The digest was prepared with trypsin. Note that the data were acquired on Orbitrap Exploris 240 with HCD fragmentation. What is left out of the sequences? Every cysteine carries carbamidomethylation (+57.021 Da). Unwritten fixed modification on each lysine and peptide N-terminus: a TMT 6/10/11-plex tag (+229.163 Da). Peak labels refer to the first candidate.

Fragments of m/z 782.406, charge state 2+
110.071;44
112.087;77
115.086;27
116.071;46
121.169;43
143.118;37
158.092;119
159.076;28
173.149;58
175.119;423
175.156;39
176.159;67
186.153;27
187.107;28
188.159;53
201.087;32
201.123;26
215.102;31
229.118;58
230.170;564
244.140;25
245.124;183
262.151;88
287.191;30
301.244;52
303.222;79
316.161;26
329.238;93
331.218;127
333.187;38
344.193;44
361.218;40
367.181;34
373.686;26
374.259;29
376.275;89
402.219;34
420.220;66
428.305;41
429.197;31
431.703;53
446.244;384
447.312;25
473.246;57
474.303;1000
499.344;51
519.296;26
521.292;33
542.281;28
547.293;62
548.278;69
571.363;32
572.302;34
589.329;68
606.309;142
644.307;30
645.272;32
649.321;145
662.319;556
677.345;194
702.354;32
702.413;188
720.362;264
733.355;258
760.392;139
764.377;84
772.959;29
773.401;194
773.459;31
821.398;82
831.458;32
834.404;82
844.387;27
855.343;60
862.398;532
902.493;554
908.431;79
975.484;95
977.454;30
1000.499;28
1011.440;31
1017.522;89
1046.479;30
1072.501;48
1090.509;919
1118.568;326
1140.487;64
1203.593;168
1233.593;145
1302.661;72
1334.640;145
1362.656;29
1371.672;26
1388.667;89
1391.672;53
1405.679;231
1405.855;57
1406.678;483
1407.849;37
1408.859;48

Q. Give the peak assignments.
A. 112.09 is imm(R-NH3), 158.09 is y1-NH3+, 175.12 is y1+, 187.11 is int(VS), 201.09 is int(AE), 201.12 is int(LD-CO), 229.12 is int(LD), 230.17 is cleaved tag, 244.14 is y2-H2O+, 245.12 is y2-NH3+, 262.15 is y2+, 303.22 is a1+, 331.22 is b1+, 344.19 is y3-NH3+, 361.22 is y3+, 429.20 is int(DAEL), 446.24 is b2+, 474.30 is y4+, 519.30 is a3+, 547.29 is b3+, 572.30 is y5-NH3+, 589.33 is y5+, 644.31 is b4-H2O+, 662.32 is b4+, 702.41 is y6+, 733.36 is b5+, 773.40 is precursor-H2O++, 831.46 is y7+, 834.40 is a6+, 844.39 is b6-H2O+, 862.40 is b6+, 902.49 is y8+, 975.48 is b7+, 1000.50 is y9-NH3+, 1017.52 is y9+, 1072.50 is b8-H2O+, 1090.51 is b8+, 1118.57 is y10+, 1203.59 is b9+, 1233.59 is y11+, 1302.66 is b10+, 1371.67 is b11-H2O+

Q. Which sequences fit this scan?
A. TDTDAELDLVSR
Match confidence: 0.99

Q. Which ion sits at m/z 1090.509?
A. The peak at m/z 1090.509 comes from b8+, that is, the first 8 residues (TDTDAELD), charge 1+.

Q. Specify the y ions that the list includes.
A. y1, y2, y3, y4, y5, y6, y7, y8, y9, y10 and y11.